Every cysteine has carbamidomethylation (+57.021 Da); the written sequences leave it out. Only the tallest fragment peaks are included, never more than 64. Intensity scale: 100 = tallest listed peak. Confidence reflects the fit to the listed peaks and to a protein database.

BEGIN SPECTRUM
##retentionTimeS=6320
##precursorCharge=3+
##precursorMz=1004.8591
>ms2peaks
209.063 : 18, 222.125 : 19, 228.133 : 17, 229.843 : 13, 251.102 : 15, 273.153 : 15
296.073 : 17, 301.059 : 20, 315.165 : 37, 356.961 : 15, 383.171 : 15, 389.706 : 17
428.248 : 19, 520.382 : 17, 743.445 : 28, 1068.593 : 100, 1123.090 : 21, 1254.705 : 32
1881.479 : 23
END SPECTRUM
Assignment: SLNLEVISYLEQMTHSVPIDAEALLAR
ID confidence: about even, 60%
Neutral mass: 3011.555 Da
Labelled peaks: 743.445 (y7), 1068.593 (y10 +PID), 1254.705 (y12 +SV), 315.165 (b3 +SLN), 428.248 (b4 +L), 228.133 (int. LN), 251.102 (int. SY)

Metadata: Species: Nitrospira moscoviensis. Experimental condition: run type: fraction series; strain: M-1; genome: NZ_CP011801.1; material: cells; medium: NOB mineral salts medium with nitrite; setting: membrane bioreactor, steady state; extract: soluble protein fraction, high pH reversed-phase fractionated; fraction: high pH fraction 7. Proteolytic enzyme: trypsin. Which instrument? Q Exactive.